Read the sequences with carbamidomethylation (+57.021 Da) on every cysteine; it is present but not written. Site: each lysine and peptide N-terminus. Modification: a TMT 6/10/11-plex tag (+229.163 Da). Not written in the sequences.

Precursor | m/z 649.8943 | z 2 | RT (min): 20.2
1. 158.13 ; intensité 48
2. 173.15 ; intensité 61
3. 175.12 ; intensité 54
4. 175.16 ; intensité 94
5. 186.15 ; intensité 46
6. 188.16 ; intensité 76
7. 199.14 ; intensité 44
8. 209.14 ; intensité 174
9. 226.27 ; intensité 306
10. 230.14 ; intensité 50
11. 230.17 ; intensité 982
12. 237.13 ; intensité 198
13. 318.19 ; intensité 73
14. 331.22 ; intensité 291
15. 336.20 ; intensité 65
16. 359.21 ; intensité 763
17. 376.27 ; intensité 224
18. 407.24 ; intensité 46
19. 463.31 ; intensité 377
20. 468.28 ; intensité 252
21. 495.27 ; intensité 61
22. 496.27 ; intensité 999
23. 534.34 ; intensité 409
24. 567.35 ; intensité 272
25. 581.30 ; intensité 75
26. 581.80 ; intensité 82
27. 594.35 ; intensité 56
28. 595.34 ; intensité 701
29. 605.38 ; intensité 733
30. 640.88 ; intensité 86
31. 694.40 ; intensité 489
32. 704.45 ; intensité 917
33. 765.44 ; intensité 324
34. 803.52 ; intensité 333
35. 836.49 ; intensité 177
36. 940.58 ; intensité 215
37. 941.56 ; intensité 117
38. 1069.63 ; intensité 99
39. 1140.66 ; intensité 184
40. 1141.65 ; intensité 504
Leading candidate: EHVVAASK [almost certain]
Monoisotopic mass: 1297.7760 Da
Mass error: -1.5 ppm
Share of listed intensity explained: 80%
Order not shown by the fragments: none
Identified fragments:
* 376.27 = y1
* 463.31 = y2
* 534.34 = y3
* 605.38 = y4
* 704.45 = y5
* 803.52 = y6
* 940.58 = y7
* 359.21 = b1
* 496.27 = b2
* 595.34 = b3
* 694.40 = b4
* 765.44 = b5
* 331.22 = a1
* 468.28 = a2
* 567.35 = a3
* 640.88 = prec-H2O^2+
* 199.14 = int. VV
* 209.14 = int. HV-CO
* 237.13 = int. HV
* 336.20 = int. HVV
* 407.24 = int. HVVA
* 230.17 = whole tag

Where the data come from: The sample material stems from Homo sapiens. Cleavage enzyme: trypsin. For these measurements the instrument was Orbitrap Fusion and fragmentation was done by HCD.